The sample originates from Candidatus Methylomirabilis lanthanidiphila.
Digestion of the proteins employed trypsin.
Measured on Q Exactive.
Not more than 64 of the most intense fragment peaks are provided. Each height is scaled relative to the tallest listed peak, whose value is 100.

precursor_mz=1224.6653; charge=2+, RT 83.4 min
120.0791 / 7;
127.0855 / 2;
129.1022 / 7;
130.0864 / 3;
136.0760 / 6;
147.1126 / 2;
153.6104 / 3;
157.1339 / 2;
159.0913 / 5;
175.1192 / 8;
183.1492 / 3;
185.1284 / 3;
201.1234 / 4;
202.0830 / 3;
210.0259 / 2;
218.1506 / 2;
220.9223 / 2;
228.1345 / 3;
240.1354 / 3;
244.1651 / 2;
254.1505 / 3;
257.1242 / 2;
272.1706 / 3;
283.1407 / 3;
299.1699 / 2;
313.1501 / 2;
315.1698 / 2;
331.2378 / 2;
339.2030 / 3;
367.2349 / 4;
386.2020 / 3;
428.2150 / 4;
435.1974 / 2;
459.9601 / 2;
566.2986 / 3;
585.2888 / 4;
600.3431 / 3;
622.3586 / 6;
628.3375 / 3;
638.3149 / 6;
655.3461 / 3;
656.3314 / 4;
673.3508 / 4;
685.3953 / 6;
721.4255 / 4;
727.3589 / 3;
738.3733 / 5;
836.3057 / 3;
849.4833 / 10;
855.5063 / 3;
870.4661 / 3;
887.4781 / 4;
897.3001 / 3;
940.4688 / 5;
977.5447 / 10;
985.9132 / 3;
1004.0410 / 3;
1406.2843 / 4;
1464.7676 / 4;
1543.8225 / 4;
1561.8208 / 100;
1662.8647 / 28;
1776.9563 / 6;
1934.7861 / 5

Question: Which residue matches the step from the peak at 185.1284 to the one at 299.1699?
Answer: A difference of 114.0415 is observed; it matches asparagine (N), residue mass 114.0429.

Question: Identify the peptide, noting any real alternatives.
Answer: ALNSSSLLTPGSTLEGAGAVSGFLAK
Reliability: 99%
Not ruled out: none found

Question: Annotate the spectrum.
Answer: 147.11 [y1]; 218.15 [y2]; 331.24 [y3]; 622.36 [y6]; 721.43 [y7]; 849.48 [y9]; 977.54 [y11]; 1464.77 [y16]; 1561.82 [y17]; 1662.86 [y18]; 185.13 [b2]; 299.17 [b3]; 386.20 [b4]; 673.35 [b7]; 887.48 [b9]; 129.10 [y1-H2O]; 130.09 [y1-NH3]; 201.12 [y2-NH3]; 1543.82 [y17-H2O]; 655.35 [b7-H2O]; 656.33 [b7-NH3]; 870.47 [b9-NH3]; 157.13 [a2]; 202.08 [NS internal]; 228.13 [LN internal]; 257.12 [GAGA internal]; 585.29 [PGSTLE internal]; 120.08 [imm F]

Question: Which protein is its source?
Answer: IPTL-CTERM protein sorting domain-containing protein (MELA_00855, A0A564ZIL9), residues 210 to 235.

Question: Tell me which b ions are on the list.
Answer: b2, b3, b4, b7 and b9.

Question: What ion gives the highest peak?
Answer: The ion observed at m/z 1561.8208 is y17. It represents the last 17 residues (PGSTLEGAGAVSGFLAK), charge 1+.